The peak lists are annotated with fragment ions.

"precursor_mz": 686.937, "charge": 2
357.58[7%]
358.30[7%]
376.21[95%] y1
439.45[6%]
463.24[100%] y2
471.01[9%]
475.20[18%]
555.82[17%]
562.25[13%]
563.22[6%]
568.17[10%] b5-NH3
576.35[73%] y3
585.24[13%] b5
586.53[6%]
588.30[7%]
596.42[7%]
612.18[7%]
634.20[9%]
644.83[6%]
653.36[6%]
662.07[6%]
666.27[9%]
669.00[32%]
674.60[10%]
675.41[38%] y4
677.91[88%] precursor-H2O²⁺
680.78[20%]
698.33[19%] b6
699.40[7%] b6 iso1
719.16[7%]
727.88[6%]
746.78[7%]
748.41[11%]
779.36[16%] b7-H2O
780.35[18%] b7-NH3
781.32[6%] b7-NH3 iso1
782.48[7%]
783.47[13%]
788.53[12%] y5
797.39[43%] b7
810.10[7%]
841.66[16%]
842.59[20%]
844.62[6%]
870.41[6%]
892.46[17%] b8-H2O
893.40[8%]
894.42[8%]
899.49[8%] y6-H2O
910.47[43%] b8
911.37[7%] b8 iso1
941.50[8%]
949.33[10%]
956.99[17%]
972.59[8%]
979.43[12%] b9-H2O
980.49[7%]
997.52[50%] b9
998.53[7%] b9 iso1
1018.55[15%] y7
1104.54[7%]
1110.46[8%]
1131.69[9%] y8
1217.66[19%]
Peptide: QLITELVISK[+229.1629]
Assignment confidence: 99%
Chemical formula: C60[13C]4H114N13[15N]O18 | Theoretical neutral mass: 1371.8540 Da | Intensity explained: 63% | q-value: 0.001 | Protein match: Synapsin-2 (SYN2, Q92777) | Position in protein: 404-413 | Protein's organism: Homo sapiens | Precursor neutral mass: 1371.859 Da

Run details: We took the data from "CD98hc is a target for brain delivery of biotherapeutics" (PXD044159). Organism of origin: Homo sapiens. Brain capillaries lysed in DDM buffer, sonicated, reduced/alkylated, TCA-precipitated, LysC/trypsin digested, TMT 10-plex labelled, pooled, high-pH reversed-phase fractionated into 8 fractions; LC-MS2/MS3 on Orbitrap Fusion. The peptides result from digestion with trypsin. Tandem mass spectra were obtained on Orbitrap Fusion by means of CID fragmentation. Fragment masses are of low resolution, good to about 0.5 m/z.